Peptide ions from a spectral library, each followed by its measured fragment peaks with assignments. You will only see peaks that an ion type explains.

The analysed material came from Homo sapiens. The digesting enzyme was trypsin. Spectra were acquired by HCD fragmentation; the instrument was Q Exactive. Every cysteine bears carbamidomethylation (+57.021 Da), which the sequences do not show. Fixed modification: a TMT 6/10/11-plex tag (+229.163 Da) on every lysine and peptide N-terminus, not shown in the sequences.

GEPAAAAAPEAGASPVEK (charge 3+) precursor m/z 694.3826
199.108 26 internal EP-CO
227.103 48 internal EP
230.170 65 whole tag
280.128 4 internal EPA-H2O
298.140 41 internal EPA
351.224 6 y4++
355.161 21 internal PEAG
376.276 66 y1
388.239 5 a2
416.235 32 b2
426.199 12 internal PEAGA
505.319 45 y2
513.231 5 internal PEAGAS
513.287 3 b3
584.326 32 b4
604.386 23 y3
627.370 6 a5
655.361 84 b5
698.401 16 a6
701.439 96 y4
726.398 68 b6
769.441 12 a7
788.472 39 y5
797.436 92 b7
868.473 100 b8
916.535 25 y7
987.567 14 y8
1094.570 4 b10
1213.658 6 y10
Probability: 99%

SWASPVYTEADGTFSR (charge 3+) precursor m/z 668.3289
120.081 25 imm F
136.076 68 imm Y
158.092 10 y1-NH3
169.134 16 internal PV-CO
175.119 20 y1
197.128 10 internal PV
203.103 5 internal TE-CO
213.087 4 internal TE-H2O
230.170 53 whole tag
231.097 6 internal TE
235.107 3 internal FS
245.124 5 y2-NH3
262.150 5 y2
317.202 15 b1
392.192 10 y3-NH3
409.220 5 y3
475.286 6 a2
503.282 30 b2
546.324 5 a3
549.278 5 y5-H2O
567.289 95 y5
574.318 50 b3
633.356 12 a4
643.340 76 b4-H2O
661.351 100 b4
682.315 21 y6
753.353 39 y7
829.476 22 a6
857.472 56 b6
864.384 10 y8-H2O
882.394 20 y8
983.440 21 y9
1020.533 4 b7
1128.489 4 y10-H2O
1146.509 17 y10
Probability: 99%

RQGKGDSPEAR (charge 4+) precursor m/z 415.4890
158.092 12 y1-NH3
175.119 35 y1
185.092 3 internal SP
186.087 3 internal QG
193.639 7 b1++
199.108 3 internal PE-CO
227.103 4 internal PE
229.130 11 y2-NH3
230.170 30 whole tag
236.629 13 y4++
246.156 64 y2
249.155 4 b2-NH3++
367.557 100 b6+++
375.198 11 y3
386.271 3 b1
396.568 21 b7+++
410.985 3 parent-H2O++++
456.293 8 b4-NH3++
471.932 15 b9+++
472.251 19 y4
484.805 7 b5-NH3++
497.305 4 b2-NH3
542.319 23 b6-NH3++
550.833 4 b6++
559.284 41 y5
571.346 4 b3
573.310 8 y9++
585.834 10 b7-NH3++
587.336 3 internal GKGD
628.830 3 y10-NH3++
731.328 4 y7
Probability: 99%

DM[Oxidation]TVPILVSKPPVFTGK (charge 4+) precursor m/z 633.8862
120.081 16 imm F
230.171 100 whole tag
324.229 10 internal PIL
345.198 11 b1
376.277 44 y1
433.298 19 y2
487.799 12 y7++
529.283 8 b3-CH4SO
534.346 17 y3
544.366 6 internal VSK
628.353 50 b4-CH4SO
657.452 7 internal LVSK
666.432 6 y8++
681.416 22 y4
709.945 12 y9++
759.479 13 y10++
816.020 12 y11++
838.486 7 b6-CH4SO
867.594 7 internal PILVSK
877.539 14 y6
974.591 39 y7
Probability: 90%